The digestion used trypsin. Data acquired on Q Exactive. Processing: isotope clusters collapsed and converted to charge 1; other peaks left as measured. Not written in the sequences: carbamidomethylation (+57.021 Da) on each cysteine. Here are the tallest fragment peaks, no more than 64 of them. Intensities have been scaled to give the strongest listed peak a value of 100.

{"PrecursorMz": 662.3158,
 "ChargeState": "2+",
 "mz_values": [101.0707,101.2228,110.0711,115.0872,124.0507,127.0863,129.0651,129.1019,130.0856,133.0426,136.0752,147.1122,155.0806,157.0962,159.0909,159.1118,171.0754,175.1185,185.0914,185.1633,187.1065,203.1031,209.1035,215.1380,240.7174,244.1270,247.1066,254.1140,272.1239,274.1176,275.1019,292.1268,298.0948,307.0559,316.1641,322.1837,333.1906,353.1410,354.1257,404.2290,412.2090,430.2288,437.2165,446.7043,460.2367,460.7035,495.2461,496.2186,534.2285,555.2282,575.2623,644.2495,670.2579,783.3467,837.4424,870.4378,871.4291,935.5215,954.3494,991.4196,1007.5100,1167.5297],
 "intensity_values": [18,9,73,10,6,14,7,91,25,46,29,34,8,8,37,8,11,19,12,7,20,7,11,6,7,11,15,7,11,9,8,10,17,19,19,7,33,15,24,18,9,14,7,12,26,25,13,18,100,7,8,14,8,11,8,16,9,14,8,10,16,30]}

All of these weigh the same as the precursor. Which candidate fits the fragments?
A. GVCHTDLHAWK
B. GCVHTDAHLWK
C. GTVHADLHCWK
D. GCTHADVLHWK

Answer: A
Number of matched b and y ions: 12 for A, 7 for B, 3 for C and 3 for D.

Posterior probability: 99%
Interpreted peaks: 110.07 immonium H; 129.10 a2; 130.09 y1-NH3; 133.04 immonium C(cam); 147.11 y1; 157.10 b2; 159.09 immonium W; 209.10 int(HA); 298.09 int(CH); 316.16 y2-NH3; 322.18 int(LHA); 333.19 y2; 404.23 y3; 460.70 b8^2+; 495.25 y8-H2O^2+; 496.22 b9^2+; 555.23 b5; 575.26 y9-H2O^2+; 670.26 b6; 783.35 b7; 870.44 y7; 991.42 b9; 1007.51 y8; 1167.53 y9